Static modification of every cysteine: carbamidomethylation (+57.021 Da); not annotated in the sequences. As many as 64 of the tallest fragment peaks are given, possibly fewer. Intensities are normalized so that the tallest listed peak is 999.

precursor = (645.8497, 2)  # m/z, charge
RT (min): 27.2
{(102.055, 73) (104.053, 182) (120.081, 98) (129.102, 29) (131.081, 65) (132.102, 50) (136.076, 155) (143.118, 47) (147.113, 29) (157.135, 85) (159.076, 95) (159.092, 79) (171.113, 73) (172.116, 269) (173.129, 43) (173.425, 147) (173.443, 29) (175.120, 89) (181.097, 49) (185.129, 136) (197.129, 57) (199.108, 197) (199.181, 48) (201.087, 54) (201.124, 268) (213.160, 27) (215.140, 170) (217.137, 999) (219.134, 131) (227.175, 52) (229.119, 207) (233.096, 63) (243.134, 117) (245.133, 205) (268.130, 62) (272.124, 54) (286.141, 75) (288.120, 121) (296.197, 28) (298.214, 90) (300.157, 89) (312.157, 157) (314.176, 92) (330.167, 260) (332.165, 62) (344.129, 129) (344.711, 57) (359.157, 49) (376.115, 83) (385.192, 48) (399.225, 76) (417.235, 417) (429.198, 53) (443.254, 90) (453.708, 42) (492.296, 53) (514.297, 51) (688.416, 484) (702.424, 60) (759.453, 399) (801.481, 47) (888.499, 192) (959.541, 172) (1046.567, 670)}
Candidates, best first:
1. MISAEAPVVFAR - 0.99
Molecular formula: C58H95N15O16S | Mass error: +3.6 ppm | Intensity explained: 53% | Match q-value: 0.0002 | Precursor neutral mass: 1289.685 Da | Order taken from the database: M1-I2, P7-V8, V9-A11
What each peak is:
| m/z | ion |
|---|---|
| 102.055 | E immonium |
| 104.053 | M immonium |
| 120.081 | F immonium |
| 131.081 | internal-SA-CO |
| 159.076 | internal-SA |
| 173.129 | internal-IS-CO |
| 175.120 | y1 |
| 197.129 | internal-PV |
| 201.087 | internal-AE |
| 201.124 | internal-IS |
| 217.137 | a2 |
| 245.133 | b2 |
| 272.124 | internal-AEA |
| 288.120 | internal-SAE |
| 296.197 | internal-PVV |
| 332.165 | b3 |
| 344.711 | y6^2+ |
| 359.157 | internal-SAEA |
| 385.192 | b4-H2O |
| 492.296 | y4 |
| 688.416 | y6 |
| 759.453 | y7 |
| 888.499 | y8 |
| 959.541 | y9 |
| 1046.567 | y10 |

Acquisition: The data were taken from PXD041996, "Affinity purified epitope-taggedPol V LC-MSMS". Organism(s): Arabidopsis thaliana. Sample conditions: strain: T87 cell line; material: cultured cells; genotype: stably expressing 3xFLAG-10xHis-NRPE1 and GFP; extract: anti-FLAG affinity purified Pol V complex; medium: JPL3 medium. Proteolysis: trypsin. The instrument in this experiment was Q Exactive; ions were fragmented by HCD.